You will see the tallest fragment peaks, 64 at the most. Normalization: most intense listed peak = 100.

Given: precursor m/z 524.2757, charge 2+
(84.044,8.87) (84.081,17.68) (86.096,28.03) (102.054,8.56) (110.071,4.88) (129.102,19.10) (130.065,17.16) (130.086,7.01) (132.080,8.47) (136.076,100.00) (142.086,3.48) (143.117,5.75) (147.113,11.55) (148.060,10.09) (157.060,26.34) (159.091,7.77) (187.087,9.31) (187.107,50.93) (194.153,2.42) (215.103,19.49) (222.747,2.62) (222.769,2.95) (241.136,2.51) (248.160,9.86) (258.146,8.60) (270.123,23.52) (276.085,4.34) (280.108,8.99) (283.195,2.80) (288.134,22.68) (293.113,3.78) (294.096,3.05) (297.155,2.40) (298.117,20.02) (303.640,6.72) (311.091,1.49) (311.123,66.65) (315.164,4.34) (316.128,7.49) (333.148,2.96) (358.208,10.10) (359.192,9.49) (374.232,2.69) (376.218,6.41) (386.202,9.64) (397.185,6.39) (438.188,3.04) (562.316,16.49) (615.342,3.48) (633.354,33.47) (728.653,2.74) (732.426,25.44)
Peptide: EWVAK(+58.01)QTK, probability 0.75; other, probability 0.25
Peaks accounted for:
imm. E-18	84.044
imm. K-17	84.081
a1	102.054
y1-18	129.102
y1-17	130.086
y1	147.113
imm. W	159.091
y2	248.160
a2	288.134
b2-18	298.117
b2	316.128
y3-18	358.208
y3-17	359.192
y3	376.218
AK(+58.01)Q internal	386.202
b3-18	397.185
y4	562.316
y5-18	615.342
y5	633.354
y6	732.426

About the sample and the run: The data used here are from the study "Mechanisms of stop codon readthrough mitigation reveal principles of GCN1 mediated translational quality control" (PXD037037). Species in the dataset: Caenorhabditis elegans and Homo sapiens. The peptides come from proteins digested with trypsin. These are HCD spectra acquired on Q Exactive HF.